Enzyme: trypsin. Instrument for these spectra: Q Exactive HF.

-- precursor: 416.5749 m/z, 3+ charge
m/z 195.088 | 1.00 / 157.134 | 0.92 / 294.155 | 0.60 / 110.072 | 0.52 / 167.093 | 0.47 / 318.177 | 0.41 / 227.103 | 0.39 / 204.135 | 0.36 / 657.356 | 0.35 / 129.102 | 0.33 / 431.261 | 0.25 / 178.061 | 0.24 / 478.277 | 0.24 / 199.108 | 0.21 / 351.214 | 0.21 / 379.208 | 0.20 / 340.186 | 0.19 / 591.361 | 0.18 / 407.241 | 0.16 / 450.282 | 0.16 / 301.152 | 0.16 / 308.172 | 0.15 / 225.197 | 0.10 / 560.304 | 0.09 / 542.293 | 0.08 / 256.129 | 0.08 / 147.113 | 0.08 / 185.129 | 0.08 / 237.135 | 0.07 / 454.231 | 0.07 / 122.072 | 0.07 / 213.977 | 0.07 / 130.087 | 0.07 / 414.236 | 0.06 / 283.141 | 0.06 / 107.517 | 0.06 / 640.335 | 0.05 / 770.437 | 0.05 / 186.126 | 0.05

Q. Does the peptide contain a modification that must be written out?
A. Nope.

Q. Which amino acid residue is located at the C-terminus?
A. Lysine, written K.

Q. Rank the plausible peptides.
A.
- AIGHVLPELNGK 99%

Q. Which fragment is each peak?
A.
110.072  imm H
129.102  y1-H2O
130.087  y1-NH3
147.113  y1
157.134  a2
167.093  int GH-CO
185.129  b2
186.126  y2-H2O
195.088  int GH
199.108  int PE-CO
204.135  y2
227.103  int PE
237.135  int HV
294.155  int GHV
301.152  y3-NH3
308.172  int IGH
318.177  y3
340.186  int LPE
351.214  a4
379.208  b4
407.241  int IGHV
414.236  y4-NH3
431.261  y4
450.282  a5
454.231  int PELN
478.277  b5
542.293  y5-H2O
560.304  y5
591.361  b6
640.335  y6-NH3
657.356  y6
770.437  y7

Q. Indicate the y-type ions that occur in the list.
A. y1, y2, y3, y4, y5, y6 and y7.

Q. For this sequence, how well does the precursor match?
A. The calculated m/z comes out at 416.5751, for an error of -0.4 ppm.

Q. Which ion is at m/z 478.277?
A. Identity of m/z 478.277: b5 - the first 5 residues (AIGHV), charge 1+.